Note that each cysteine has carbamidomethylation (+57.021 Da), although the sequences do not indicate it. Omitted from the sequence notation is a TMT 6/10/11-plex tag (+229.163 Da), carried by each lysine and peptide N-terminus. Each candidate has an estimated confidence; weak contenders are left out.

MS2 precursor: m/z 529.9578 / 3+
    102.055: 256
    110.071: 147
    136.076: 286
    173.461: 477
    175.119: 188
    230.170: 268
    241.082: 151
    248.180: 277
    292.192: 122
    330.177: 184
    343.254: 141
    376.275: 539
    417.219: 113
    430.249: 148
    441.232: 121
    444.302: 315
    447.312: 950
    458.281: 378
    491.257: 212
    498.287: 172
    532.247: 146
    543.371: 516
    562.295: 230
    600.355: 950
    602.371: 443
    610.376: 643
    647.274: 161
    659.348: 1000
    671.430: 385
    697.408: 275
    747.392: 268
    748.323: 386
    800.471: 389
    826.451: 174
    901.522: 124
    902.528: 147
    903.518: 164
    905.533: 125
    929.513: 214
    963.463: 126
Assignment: LTVQEEPATTNR
Confidence: secure
Mods: only the fixed ones | Precursor error: +3.1 ppm | Explained intensity: 36% | Bond coverage: 9 of 11 | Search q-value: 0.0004 | Protein: Glutathione S-transferase C-terminal domain-containing protein (GSTCD, Q8NEC7) | Protein's organism: Homo sapiens | Neutral mass: 1586.852 Da | Residues the ladder does not order: T9-N11
Assigned peaks:
    102.055: 256 (immonium E)
    110.071: 147 (?)
    136.076: 286 (?)
    173.461: 477 (?)
    175.119: 188 (y1)
    230.170: 268 (whole tag)
    241.082: 151 (?)
    248.180: 277 (?)
    292.192: 122 (?)
    330.177: 184 (y6^2+)
    343.254: 141 (b1)
    376.275: 539 (?)
    417.219: 113 (?)
    430.249: 148 (?)
    441.232: 121 (?)
    444.302: 315 (b2)
    447.312: 950 (?)
    458.281: 378 (?)
    491.257: 212 (y4)
    498.287: 172 (?)
    532.247: 146 (?)
    543.371: 516 (b3)
    562.295: 230 (y5)
    600.355: 950 (?)
    602.371: 443 (?)
    610.376: 643 (?)
    647.274: 161 (?)
    659.348: 1000 (y6)
    671.430: 385 (b4)
    697.408: 275 (?)
    747.392: 268 (?)
    748.323: 386 (?)
    800.471: 389 (b5)
    826.451: 174 (?)
    901.522: 124 (a6)
    902.528: 147 (?)
    903.518: 164 (?)
    905.533: 125 (?)
    929.513: 214 (b6)
    963.463: 126 (?)

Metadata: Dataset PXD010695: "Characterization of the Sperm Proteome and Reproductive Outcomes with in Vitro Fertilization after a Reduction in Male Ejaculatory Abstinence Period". The origin of the sample is Homo sapiens. Conditions of this sample: material: sperm from semen; clinical group: normal. The digest was prepared with trypsin. The instrument in this experiment was Orbitrap Fusion; ions were fragmented by HCD.